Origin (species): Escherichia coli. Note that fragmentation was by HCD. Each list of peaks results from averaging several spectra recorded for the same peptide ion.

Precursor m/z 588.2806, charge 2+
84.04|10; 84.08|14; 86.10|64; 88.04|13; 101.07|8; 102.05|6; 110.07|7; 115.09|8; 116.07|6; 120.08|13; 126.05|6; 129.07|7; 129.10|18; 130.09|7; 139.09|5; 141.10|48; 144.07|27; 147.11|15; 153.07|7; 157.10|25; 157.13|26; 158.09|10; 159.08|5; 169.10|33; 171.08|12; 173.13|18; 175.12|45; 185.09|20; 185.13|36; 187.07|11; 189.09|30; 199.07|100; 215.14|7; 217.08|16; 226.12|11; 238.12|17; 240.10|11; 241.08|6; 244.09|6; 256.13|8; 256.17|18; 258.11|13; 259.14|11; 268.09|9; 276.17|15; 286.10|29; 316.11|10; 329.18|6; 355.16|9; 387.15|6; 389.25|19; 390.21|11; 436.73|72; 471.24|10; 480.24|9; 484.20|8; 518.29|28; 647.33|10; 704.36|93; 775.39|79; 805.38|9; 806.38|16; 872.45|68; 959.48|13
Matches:
1. DTSPAGEEITR, 99%
PTMs: none
Backbone bonds with an ion: 9 of 10
Residues the ladder does not order: D1-T2
Annotated peaks:
- 175.12: y1
- 276.17: y2
- 389.25: y3
- 518.29: y4
- 647.33: y5
- 704.36: y6
- 775.39: y7
- 872.45: y8
- 436.73: y8(2+)
- 959.48: y9
- 480.24: y9(2+)
- 217.08: b2
- 158.09: y1-NH3
- 259.14: y2-NH3
- 471.24: y9-H2O(2+)
- 199.07: b2-H2O
- 286.10: b3-H2O
- 88.04: a1
- 189.09: a2
- 101.07: int(AG-CO)
- 129.07: int(AG)
- 141.10: int(PA-CO)
- 157.10: int(SP-CO)
- 159.08: int(GE-CO)
- 169.10: int(PA)
- 185.09: int(SP)
- 187.07: int(GE)
- 215.14: int(IT)
- 226.12: int(PAG)
- 238.12: int(SPA-H2O)
- 240.10: int(AGE-H2O)
- 256.13: int(SPA)
- 258.11: int(AGE)
- 316.11: int(GEE)
- 355.16: int(PAGE)
- 387.15: int(AGEE)
- 484.20: int(PAGEE)
- 84.04: imm E-H2O
- 86.10: imm L/I
- 102.05: imm E